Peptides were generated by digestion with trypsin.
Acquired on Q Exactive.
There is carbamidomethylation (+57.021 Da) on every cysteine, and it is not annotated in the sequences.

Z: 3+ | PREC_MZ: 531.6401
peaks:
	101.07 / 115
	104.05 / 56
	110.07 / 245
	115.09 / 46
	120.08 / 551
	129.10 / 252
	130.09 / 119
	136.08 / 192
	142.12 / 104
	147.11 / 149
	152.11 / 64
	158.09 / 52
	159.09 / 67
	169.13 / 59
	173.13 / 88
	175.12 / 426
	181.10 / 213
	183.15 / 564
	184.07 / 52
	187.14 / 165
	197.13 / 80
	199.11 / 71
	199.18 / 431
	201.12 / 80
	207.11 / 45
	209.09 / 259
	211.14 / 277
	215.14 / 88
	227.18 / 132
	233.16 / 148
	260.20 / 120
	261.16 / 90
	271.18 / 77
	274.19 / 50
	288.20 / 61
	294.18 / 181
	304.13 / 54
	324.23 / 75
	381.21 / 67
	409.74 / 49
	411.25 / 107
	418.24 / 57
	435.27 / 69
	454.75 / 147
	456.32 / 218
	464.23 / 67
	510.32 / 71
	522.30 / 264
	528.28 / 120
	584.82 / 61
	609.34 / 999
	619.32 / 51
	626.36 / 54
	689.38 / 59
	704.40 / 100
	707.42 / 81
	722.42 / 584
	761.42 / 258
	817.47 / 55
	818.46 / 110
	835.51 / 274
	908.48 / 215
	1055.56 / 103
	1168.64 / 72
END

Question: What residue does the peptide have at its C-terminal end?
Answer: R = arginine.

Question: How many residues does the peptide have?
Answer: The peptide is 14 residues long.

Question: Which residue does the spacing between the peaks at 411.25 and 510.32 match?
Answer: Gap: 99.07 | Match: valine (V) | Residue mass: 99.07

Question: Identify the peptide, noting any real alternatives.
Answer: LTPILFFGGHVHVR - 99%

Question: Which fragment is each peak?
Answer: 120.08 F immonium; 175.12 y1; 761.42 y7; 110.07 H immonium; 908.48 y8; 294.18 b3-H2O; 187.14 a2; 454.75 y8²⁺; 528.28 y9²⁺; 411.25 y3; 1055.56 y9; 704.40 y6; 215.14 b2; 197.13 b2-H2O; 324.23 int(PIL); 1168.64 y10; 510.32 y4; 381.21 y7²⁺; 584.82 y10²⁺; 158.09 y1-NH3; 274.19 y2

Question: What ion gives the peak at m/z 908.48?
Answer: That's y8 at m/z 908.48, in other words the last 8 residues (FGGHVHVR), charge 1+.